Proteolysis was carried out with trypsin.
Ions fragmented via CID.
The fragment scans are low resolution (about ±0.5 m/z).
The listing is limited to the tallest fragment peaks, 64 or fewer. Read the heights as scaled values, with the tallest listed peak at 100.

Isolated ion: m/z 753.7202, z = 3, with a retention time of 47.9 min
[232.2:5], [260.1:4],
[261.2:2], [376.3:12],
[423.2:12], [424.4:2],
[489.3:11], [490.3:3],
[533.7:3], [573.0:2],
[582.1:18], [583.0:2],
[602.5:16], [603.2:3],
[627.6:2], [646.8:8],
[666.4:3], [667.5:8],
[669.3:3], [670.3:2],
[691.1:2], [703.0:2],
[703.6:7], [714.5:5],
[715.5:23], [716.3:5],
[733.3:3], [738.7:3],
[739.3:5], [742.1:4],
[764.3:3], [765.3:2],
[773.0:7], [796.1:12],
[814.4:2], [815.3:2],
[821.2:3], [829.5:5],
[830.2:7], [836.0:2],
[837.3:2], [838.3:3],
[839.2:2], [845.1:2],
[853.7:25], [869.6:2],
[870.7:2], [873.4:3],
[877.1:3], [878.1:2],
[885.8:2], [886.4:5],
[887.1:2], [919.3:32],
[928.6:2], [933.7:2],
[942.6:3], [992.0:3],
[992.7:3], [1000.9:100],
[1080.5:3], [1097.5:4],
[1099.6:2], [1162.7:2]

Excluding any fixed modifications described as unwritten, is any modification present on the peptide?
Yes, specifically carbamidomethylation on C1 and a TMT 6/10/11-plex tag on K17.

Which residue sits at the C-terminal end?
K (lysine).

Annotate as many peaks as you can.
260.1 b2+; 376.3 y1+; 423.2 b3+; 424.4 b3+ isotope; 489.3 y2+; 490.3 y2+ isotope; 582.1 y8++; 602.5 y3+; 666.4 b11++; 669.3 b5+; 703.6 y10++; 715.5 y4+; 773.0 b13++; 796.1 y12++; 829.5 b14++; 837.3 b7-NH3+; 853.7 y13++; 919.3 y14++; 942.6 b16++; 1000.9 y15++; 1097.5 b9+

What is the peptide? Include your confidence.
C(cam)VYMDNANEPHNVIILK(tmt)
Chance of being right: 0.99